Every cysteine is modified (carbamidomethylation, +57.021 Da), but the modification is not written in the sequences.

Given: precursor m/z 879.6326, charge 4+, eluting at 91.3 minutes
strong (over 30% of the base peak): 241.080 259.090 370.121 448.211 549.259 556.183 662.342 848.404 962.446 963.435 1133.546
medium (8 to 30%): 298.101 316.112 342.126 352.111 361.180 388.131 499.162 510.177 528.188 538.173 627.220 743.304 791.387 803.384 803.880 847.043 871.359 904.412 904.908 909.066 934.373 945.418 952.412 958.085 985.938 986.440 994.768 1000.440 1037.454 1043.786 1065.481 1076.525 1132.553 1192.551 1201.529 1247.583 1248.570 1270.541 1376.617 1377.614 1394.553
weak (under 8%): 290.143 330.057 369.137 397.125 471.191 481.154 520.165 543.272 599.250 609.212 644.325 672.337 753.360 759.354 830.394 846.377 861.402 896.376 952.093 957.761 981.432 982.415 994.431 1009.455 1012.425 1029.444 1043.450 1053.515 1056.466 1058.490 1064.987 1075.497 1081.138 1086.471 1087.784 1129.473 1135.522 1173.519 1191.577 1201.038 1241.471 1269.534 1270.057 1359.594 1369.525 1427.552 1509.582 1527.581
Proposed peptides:
#1 EEEEGAFGEHGSQGTYSDTKEN[+0.9840]GINGELTSADR (likely)
#2 EEEEGAFGEHGSQGTYSDTKENGIN[+0.9840]GELTSADR (long shot)
The site of the modification is ambiguous.
Organism: Rattus norvegicus
Neutral mass: 3514.501 Da
Ion assignments for the first candidate:
241.080 b2-H2O
259.090 b2
290.143 y2
298.101 int EEG-H2O
316.112 int EEG
361.180 y3
370.121 b3-H2O
388.131 b3
448.211 y4
499.162 b4-H2O
549.259 y5
556.183 b5-H2O
627.220 b6-H2O
644.325 y6-H2O
662.342 y6
791.387 y7
803.384 y15(2+)
803.880 y15(2+) iso1
830.394 y8-H2O
848.404 y8
904.412 y17(2+)
904.908 y17(2+) iso1
945.418 y9-NH3
957.761 y27(3+)
962.446 y9
981.432 y28(3+)
985.938 y18(2+)
986.440 y18(2+) iso1
1000.440 y29(3+)
1043.450 y30(3+)
1043.786 y30(3+) iso1
1056.466 y20-NH3(2+)
1058.490 y10-NH3
1064.987 y20(2+)
1065.481 y20(2+) iso1
1086.471 y31(3+)
1129.473 y32(3+)
1132.553 y11
1201.038 y23(2+)
1201.529 y23(2+) iso1
1241.471 b12-H2O
1247.583 y12
1359.594 y13-NH3
1369.525 b13-H2O
1376.617 y13
1377.614 y13 iso1
1527.581 b15-H2O

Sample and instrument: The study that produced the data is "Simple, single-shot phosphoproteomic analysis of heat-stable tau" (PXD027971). Species listed for the study: Macaca mulatta and Rattus norvegicus. The proteins underwent trypsin digestion. The measurements were made on Q Exactive.